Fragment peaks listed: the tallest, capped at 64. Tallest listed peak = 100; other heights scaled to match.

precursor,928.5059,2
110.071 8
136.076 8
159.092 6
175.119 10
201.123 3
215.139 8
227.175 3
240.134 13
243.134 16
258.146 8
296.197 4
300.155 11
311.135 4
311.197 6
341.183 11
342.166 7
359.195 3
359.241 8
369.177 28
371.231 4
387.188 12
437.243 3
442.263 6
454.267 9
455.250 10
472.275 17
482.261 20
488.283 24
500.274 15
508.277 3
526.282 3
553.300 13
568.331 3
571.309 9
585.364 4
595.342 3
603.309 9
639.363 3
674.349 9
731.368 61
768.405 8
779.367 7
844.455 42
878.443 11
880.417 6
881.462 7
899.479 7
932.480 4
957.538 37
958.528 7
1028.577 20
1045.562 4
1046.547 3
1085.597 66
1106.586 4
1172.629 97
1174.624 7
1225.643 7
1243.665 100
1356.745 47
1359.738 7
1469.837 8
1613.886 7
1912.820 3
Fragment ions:
y1	175.119
int(SL)	201.123
a2	215.139
int(LL)	227.175
int(GSL-H2O)	240.134
b2	243.134
int(GSL)	258.146
b3	300.155
a4	359.195
y3	359.241
b4-H2O	369.177
int(GSLL)	371.231
b4	387.188
a5	472.275
b5-H2O	482.261
y4	488.283
b5	500.274
b6-H2O	595.342
y5	603.309
y6	674.349
y7	731.368
y8	844.455
b10	899.479
y9	957.538
y10	1028.577
y11	1085.597
y12	1172.629
y13-H2O	1225.643
y13	1243.665
y14	1356.745
y15	1469.837
y17	1613.886
Sequences that fit:
1. LEGSLLASGALLGADELAR [99%]
Modified residues: none
Formula: C80H138N22O28
Monoisotopic mass: 1855.0051 Da
Matched intensity: 78%
From protein: Phosphatidylinositol polyphosphate 5-phosphatase type IV (INPP5E, Q9NRR6)
Protein positions: 274-292
Protein's organism: Homo sapiens
Observed mass: 1854.997 Da
Order taken from the database: L1-E2, L17-A18

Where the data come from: The sample was taken from Homo sapiens. The fragmentation method was HCD.